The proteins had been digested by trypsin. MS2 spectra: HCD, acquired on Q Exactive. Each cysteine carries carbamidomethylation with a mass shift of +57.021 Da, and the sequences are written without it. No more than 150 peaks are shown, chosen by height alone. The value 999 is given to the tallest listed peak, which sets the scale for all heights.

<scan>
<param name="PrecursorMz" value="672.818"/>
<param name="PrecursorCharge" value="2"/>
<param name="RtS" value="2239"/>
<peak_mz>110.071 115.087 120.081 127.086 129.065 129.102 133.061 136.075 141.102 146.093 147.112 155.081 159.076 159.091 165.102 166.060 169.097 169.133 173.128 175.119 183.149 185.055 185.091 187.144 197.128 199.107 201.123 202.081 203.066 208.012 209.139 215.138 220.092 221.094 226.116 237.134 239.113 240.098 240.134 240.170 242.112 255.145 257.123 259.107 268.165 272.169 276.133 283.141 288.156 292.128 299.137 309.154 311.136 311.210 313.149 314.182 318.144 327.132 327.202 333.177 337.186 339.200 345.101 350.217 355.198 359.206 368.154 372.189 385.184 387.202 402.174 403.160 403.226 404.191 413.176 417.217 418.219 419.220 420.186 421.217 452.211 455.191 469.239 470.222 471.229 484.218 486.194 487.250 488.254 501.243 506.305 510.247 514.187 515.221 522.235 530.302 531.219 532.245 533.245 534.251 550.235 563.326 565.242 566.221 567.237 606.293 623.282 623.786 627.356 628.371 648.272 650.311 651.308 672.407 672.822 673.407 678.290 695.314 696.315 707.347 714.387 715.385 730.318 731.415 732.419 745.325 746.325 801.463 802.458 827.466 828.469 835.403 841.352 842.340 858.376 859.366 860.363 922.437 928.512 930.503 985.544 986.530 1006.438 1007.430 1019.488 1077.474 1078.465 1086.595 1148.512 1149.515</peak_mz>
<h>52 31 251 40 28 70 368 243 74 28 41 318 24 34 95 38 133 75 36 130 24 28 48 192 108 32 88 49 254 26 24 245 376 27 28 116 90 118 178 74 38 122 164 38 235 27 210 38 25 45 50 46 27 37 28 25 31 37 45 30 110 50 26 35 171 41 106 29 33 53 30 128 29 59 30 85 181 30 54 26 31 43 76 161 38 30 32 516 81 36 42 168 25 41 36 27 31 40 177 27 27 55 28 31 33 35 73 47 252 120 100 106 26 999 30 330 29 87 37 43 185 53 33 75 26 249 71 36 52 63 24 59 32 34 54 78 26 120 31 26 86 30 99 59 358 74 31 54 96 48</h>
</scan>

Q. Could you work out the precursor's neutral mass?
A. 1343.621 Da, obtained as 2 × (m/z − 1.00728).

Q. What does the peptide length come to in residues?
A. 12 residues in total.

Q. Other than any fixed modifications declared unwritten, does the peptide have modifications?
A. Yes, the following: deamidation on N8.

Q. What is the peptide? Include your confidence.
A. VPAAFNPN(deam)DGWR
Match probability: 99%

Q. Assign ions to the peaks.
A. 120.081 -> imm F; 745.325 -> y6; 268.165 -> b3; 418.219 -> y3; 240.134 -> internal-PAA; 533.245 -> y4; 175.119 -> y1; 197.128 -> b2; 648.272 -> y5; 1006.438 -> y8; 1148.512 -> y10; 859.366 -> y7; 169.133 -> a2; 240.170 -> a3; 1077.474 -> y9; 623.282 -> y11++; 746.325 -> y6 M+1; 404.191 -> internal-AAFN; 387.202 -> internal-PAAF; 339.200 -> b4; 1149.515 -> y10 M+1; 623.786 -> y11++ M+1; 327.132 -> internal-NPN(deam); 311.210 -> a4; 501.243 -> internal-PAAFN; 842.340 -> y7-NH3; 159.091 -> imm W; 841.352 -> y7-H2O; 419.220 -> y3 M+1; 672.822 -> p++; 534.251 -> y4 M+1; 860.363 -> y7 M+1

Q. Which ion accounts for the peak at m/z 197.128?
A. The signal at m/z 197.128 is annotated b2: the first 2 residues (VP), charge 1+.